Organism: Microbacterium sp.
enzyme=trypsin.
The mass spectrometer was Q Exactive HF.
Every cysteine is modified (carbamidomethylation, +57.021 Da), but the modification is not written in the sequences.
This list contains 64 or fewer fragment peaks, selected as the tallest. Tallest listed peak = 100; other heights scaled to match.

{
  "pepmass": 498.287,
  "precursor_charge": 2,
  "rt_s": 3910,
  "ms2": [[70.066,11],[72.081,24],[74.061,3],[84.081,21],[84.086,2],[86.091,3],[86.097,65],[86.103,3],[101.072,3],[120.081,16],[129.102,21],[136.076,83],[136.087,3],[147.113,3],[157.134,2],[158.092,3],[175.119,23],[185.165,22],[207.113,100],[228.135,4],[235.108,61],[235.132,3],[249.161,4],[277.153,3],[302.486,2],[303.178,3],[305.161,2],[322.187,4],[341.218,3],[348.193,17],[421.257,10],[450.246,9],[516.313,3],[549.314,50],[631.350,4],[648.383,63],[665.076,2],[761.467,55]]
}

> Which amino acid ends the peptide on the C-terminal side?
Arginine (R).

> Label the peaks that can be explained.
207.113 -> a2, 136.076 -> Imm-Y, 86.097 -> Imm-L/I, 648.383 -> y5, 235.108 -> b2, 761.467 -> y6, 549.314 -> y4, 72.081 -> Imm-V, 175.119 -> y1, 348.193 -> b3, 120.081 -> Imm-F, 421.257 -> y3, 322.187 -> y2, 228.135 -> internal VQ, 249.161 -> internal YL-CO, 101.072 -> Imm-Q, 341.218 -> internal LVQ, 277.153 -> internal YL, 158.092 -> y1-NH3, 305.161 -> y2-NH3

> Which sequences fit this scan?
{"AYLVQVFR": "confident"}

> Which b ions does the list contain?
b2 and b3.

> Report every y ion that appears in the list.
y1, y2, y3, y4, y5 and y6.